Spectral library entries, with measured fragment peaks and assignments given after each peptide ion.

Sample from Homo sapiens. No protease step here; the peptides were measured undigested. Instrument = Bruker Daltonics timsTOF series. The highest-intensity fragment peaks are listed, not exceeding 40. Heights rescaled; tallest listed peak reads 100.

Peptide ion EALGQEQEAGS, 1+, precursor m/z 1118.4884
[369.148,13]|[437.194,9]|[491.208,15] y5|[498.157,11]|[499.242,15] b5|
[515.199,15] internal QEQE|[556.275,14]|[572.220,31]|[610.267,30] b6-H2O|[620.243,13] y6|
[628.285,24] b6|[643.254,19]|[645.307,11]|[721.313,9]|[738.342,35] b7-H2O|
[748.310,12] y7|[756.347,50] b7|[774.335,9]|[805.332,30] y8|[840.342,11]|
[850.344,15]|[861.390,11]|[863.338,9]|[867.381,72] b8-H2O|[885.381,100] b8|
[901.416,10] y9-NH3|[918.413,16] y9|[938.396,24] b9-H2O|[956.426,73] b9|[995.453,16] b10-H2O|
[1002.424,9]|[1013.443,15] b10|[1022.490,17]|[1038.477,14]|[1063.428,11]|
[1082.471,15]|[1084.452,30]|[1100.468,21] precursor-H2O|[1101.460,24] precursor-NH3|[1121.434,39]
Probability: 0.99